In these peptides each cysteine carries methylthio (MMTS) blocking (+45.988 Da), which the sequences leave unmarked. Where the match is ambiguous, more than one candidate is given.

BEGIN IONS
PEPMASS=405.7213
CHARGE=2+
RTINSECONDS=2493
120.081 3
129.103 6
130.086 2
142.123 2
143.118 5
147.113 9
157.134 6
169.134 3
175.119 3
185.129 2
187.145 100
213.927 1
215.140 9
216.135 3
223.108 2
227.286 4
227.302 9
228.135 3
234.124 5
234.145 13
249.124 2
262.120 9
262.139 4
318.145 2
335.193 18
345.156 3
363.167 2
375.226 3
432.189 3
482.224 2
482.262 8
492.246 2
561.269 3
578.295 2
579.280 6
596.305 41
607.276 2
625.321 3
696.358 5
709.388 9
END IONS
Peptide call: TLNFTSK (confidence 99%)
Elemental formula: C36H59N9O12; Bond coverage: 6 of 6; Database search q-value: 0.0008; Neutral mass: 809.428 Da; Residues whose order the peaks leave open: none
Annotated peaks:
immonium F: 120.081
y1-H2O: 129.103
y1-NH3: 130.086
y1: 147.113
a2: 187.145
b2: 215.140
y2-H2O: 216.135
int LN: 228.135
int NF-CO: 234.124
y2: 234.145
int FT: 249.124
int NF: 262.120
y3: 335.193
int NFT-H2O: 345.156
int NFT: 363.167
y4: 482.262
y5-H2O: 578.295
y5-NH3: 579.280
y5: 596.305
y6: 709.388

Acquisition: Organism(s): Arabidopsis thaliana. enzyme=trypsin. Run on Orbitrap Exploris 480, fragmented with HCD.